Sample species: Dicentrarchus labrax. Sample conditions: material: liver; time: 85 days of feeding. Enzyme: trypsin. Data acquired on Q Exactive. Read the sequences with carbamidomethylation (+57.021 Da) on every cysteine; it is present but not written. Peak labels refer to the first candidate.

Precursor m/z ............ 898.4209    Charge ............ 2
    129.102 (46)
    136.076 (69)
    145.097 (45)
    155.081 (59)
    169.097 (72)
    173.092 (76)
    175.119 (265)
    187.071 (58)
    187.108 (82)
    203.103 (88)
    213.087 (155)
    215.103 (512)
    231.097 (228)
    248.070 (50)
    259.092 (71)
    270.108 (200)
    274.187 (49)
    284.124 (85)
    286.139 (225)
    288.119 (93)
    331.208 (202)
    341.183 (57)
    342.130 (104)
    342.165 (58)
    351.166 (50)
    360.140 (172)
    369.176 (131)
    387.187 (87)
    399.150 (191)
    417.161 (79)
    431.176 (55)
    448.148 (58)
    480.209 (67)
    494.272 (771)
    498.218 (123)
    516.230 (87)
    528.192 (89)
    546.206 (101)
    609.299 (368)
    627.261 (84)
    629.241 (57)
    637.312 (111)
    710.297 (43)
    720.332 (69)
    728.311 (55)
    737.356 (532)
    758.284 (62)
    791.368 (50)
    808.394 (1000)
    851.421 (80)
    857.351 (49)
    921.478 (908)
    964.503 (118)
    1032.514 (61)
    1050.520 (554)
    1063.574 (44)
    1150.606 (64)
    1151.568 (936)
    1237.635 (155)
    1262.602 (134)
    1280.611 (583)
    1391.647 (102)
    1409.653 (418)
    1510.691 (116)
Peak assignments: y1 +R (175.119) | y2 +V (274.187) | y3 +G (331.208) | y4 +Y (494.272) | y5 +D (609.299) | y6 +Q (737.356) | y7 +A (808.394) | y8 +L (921.478) | y9 +E (1050.520) | y10 +T (1151.568) | y11 +E (1280.611) | y12 +E (1409.653) | y13 +T (1510.691) | y14++ +A (791.368) | b2 +VD (215.103) | b3 +A (286.139) | b4 +T (387.187) | b5 +E (516.230) | y6-NH3 (720.332) | y9-H2O (1032.514) | y11-H2O (1262.602) | y12-H2O (1391.647) | b4-H2O (369.176) | b5-H2O (498.218) | b6-H2O (627.261) | b7-H2O (728.311) | b8-H2O (857.351) | a2 (187.108) | internal-AT-CO (145.097) | internal-AT-H2O (155.081) | internal-AT (173.092) | internal-DA (187.071) | internal-TE-CO (203.103) | internal-TE-H2O (213.087) | internal-TE (231.097) | internal-EE (259.092) | internal-DAT-H2O (270.108) | internal-DAT (288.119) | internal-TEE-H2O (342.130) | internal-TEE (360.140) | internal-DATE (417.161) | internal-ATEE (431.176) | imm Y (136.076)
Best candidate: VDATEETELAQDYGVR
Confidence: 99%
Not ruled out: n/a
Modifications: none
Formula: C75H118N20O31
Share of listed intensity explained: 86%
Backbone bonds with an ion: 14 of 15
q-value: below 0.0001
Residues the ladder does not order: V1-D2